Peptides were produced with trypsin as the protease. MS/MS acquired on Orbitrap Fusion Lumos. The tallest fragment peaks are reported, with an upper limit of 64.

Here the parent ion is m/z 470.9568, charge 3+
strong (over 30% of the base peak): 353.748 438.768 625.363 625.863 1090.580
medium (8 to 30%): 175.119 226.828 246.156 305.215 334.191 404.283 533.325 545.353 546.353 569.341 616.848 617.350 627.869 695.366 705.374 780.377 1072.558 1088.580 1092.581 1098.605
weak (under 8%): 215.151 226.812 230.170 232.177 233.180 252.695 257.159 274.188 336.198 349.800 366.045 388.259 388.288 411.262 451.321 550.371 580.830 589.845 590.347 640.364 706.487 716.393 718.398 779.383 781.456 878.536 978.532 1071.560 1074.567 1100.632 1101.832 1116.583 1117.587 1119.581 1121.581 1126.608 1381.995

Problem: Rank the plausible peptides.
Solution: (tmtpro)-VEGN(deam)K(tmtpro)VR
Confidence in the match: 0.99

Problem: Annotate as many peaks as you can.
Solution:
mz,ion
353.748,y(3)++
569.341,b(5)++
175.119,y(1)
705.374,b(4)
404.283,b(1)
533.325,b(2)
305.215,cleaved tag
590.347,b(3)
411.262,y(4)++
706.487,y(3)
257.159,y(2)-NH3
878.536,y(5)
274.188,y(2)

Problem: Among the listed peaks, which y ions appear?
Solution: y1, y2, y3, y4 and y5.

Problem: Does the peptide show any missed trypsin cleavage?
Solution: Cleavage did not occur after K5; the total is 1.